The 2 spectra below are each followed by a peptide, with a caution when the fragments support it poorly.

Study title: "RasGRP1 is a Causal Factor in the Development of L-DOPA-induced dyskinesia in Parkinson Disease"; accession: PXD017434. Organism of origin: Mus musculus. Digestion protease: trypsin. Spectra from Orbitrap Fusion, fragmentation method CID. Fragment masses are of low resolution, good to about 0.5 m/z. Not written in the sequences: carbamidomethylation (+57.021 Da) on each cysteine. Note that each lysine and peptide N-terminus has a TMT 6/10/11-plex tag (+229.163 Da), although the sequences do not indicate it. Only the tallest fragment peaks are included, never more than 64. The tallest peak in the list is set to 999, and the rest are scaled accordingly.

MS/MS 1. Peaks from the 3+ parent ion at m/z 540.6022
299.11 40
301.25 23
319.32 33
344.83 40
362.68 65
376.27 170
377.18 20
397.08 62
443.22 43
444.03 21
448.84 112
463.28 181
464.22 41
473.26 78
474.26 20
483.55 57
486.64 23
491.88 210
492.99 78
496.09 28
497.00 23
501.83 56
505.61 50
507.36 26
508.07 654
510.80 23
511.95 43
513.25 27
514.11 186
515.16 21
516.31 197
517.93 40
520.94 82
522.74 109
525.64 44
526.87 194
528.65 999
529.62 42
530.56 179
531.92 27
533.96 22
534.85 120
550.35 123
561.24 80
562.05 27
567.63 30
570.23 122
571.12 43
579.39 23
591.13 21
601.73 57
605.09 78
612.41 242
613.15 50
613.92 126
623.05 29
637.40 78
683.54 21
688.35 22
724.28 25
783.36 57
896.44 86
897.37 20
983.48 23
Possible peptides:
* SSS[Phospho]PDLSSSSK, 0.45
* S[Phospho]SSPDLSSSSK, 0.40
* SS[Phospho]SPDLSSSSK, 0.15
Same sequence; the site is what is uncertain.
Species: Mus musculus
Peaks accounted for, assuming the first:
y1	376.27
y2	463.28
y3	550.35
y4	637.40
y5++	362.68
b5	783.36
b6	896.44
b6++	448.84
b7	983.48
y8-H2O++	516.31
b3-H3PO4	473.26
b7-H3PO4++	443.22
b8-H2O++	526.87
b9-H3PO4++	530.56
b10-H2O++	613.92
b4-H3PO4 or b9-H2O++	570.23
p-H3PO4+++	508.07
p-H2O+++	534.85
y1 isotope	377.18
y2 isotope	464.22
b3-H3PO4 isotope	474.26
b6 isotope	897.37

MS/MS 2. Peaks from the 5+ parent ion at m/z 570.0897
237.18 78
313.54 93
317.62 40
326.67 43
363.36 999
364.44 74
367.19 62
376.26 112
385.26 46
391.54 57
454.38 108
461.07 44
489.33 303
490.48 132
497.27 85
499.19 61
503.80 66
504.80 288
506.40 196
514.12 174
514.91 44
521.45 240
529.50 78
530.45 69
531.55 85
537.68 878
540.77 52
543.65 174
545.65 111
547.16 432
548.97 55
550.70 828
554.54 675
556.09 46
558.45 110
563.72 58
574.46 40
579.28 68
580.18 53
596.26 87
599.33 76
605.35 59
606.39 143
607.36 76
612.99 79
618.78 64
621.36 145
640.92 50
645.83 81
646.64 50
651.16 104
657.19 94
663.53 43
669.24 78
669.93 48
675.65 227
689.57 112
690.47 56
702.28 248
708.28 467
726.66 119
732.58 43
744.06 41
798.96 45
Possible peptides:
* HSPTEDDES[Phospho]AKAEADVHLK, 0.70
* HS[Phospho]PTEDDESAKAEADVHLK, 0.20
* HSPT[Phospho]EDDESAKAEADVHLK, 0.05
Same sequence; the site is what is uncertain.
Species: Mus musculus
Peaks accounted for, assuming the first:
y1	376.26
y2	489.33
y4++	363.36
y10+++	514.12
y13+++	651.16
b1	367.19
b2	454.38
b7++	506.40
b15+++	708.28
b9-H3PO4++	605.35
b10-H3PO4++	640.92
y14+++ or b10++	689.57
p-H3PO4^5	550.70
y2 isotope	490.48